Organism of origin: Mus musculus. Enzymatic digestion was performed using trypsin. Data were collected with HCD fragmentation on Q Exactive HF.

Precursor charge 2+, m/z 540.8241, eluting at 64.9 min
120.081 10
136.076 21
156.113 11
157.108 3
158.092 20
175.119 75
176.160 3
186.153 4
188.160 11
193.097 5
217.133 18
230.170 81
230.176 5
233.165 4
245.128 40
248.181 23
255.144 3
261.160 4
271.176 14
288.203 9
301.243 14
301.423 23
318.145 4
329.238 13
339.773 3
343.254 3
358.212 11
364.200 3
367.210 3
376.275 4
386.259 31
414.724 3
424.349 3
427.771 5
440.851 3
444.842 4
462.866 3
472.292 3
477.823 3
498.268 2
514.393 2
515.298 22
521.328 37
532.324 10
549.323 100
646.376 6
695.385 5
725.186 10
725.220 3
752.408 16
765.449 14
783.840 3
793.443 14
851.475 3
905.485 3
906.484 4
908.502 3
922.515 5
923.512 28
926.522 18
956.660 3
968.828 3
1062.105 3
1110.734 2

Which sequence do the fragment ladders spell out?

Precursor at m/z 540.8241 and 2+, hence neutral mass 1079.634 Da.

y ladder, read from the C-terminal end, beginning with water plus a proton (19.018):
y1 175.119: +156.101 = R
y2 288.203: +113.084 = L/I
y4 532.324: +244.121 = possibly F + P, or L/I + M (order not shown)
y5 695.385: +163.061 = Y
y6 752.408: +57.023 = G
Spacing between the final y ion and MH+: 328.23 = V with the terminal +229.16

b fragments, read from the N-terminus, starting with one proton (1.007):
b1 329.238: +328.231 = V with the terminal +229.16
b2 386.259: +57.021 = G
b3 549.323: +163.064 = Y
b4 646.376: +97.053 = P
b5 793.443: +147.067 = F
From the final b ion to the full peptide (MH+, water subtracted): 269.19 = possibly L/I + R (order not shown)

The spectrum matches (+229.16)-VGYPFLR, whose calculated mass is 1079.633 Da. Caveat: nothing in these steps tells L from I.

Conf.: 0.99
Interpreted peaks:
Imm-F: 120.081
Imm-Y: 136.076
y1-H2O: 157.108
y1-NH3: 158.092
y1: 175.119
internal PF-CO: 217.133
intact tag: 230.170
internal FL-CO: 233.165
internal PF: 245.128
internal FL: 261.160
y2-NH3: 271.176
y2: 288.203
a1: 301.243
internal GYP: 318.145
b1: 329.238
internal PFL: 358.212
b2: 386.259
y4-NH3: 515.298
a3: 521.328
y4: 532.324
b3: 549.323
b4: 646.376
y5: 695.385
y6: 752.408
a5: 765.449
b5: 793.443